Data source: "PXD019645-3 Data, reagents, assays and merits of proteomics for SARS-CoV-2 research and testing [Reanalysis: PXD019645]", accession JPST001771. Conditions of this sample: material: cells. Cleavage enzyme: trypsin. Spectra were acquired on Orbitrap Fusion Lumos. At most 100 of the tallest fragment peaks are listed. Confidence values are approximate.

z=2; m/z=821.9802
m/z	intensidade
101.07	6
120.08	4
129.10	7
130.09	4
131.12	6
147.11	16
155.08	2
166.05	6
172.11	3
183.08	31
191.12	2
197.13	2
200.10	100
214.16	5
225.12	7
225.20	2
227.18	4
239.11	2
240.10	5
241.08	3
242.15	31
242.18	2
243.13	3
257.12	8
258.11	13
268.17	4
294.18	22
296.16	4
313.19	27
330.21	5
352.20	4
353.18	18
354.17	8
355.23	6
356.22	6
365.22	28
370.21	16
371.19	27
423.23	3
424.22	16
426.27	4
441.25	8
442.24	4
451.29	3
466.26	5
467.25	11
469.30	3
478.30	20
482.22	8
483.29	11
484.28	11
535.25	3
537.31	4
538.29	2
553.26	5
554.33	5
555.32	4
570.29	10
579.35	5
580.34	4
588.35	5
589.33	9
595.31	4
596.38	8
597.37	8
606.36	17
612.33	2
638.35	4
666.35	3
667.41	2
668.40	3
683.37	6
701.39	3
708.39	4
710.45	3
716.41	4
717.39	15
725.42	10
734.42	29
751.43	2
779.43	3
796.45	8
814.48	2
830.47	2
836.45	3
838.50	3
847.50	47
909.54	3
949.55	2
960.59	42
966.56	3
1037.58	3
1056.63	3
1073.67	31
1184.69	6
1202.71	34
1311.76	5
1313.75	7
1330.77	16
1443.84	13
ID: AQLQELLLQQIAFK
Assignment confidence: 99%
Competing matches: none found
PTMs: none
Elemental formula: C76H127N19O21
Calculated mass: 1641.9454 Da
Mass error: +0.3 ppm
Bonds covered: 12 of 13
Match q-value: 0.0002
Observed mass: 1641.946 Da
Order not shown by the fragments: A1-Q2
Marked peaks:
101.07	Q immonium
120.08	F immonium
129.10	y(1)-H2O
130.09	y(1)-NH3
147.11	y(1)
172.11	a(2)
183.08	b(2)-NH3
200.10	b(2)
214.16	QL-CO internal
225.12	EL-H2O internal
227.18	LL internal
240.10	QE-H2O internal
242.15	QL internal
243.13	EL internal
257.12	QQ internal
258.11	QE internal
294.18	y(2)
296.16	b(3)-NH3
313.19	b(3)
353.18	LQE-H2O internal
355.23	LLQ internal
356.22	ELL internal
365.22	y(3)
370.21	QLQ internal
371.19	LQE internal
423.23	b(4)-H2O
424.22	b(4)-NH3
441.25	b(4)
469.30	ELLL internal
478.30	y(4)
483.29	LLQQ internal
484.28	LQEL internal
553.26	b(5)-NH3
570.29	b(5)
589.33	y(5)-NH3
606.36	y(5)
666.35	b(6)-NH3
683.37	b(6)
717.39	y(6)-NH3
734.42	y(6)
779.43	b(7)-NH3
796.45	b(7)
830.47	y(7)-NH3
847.50	y(7)
909.54	b(8)
960.59	y(8)
1073.67	y(9)
1202.71	y(10)
1313.75	y(11)-NH3
1330.77	y(11)
1443.84	y(12)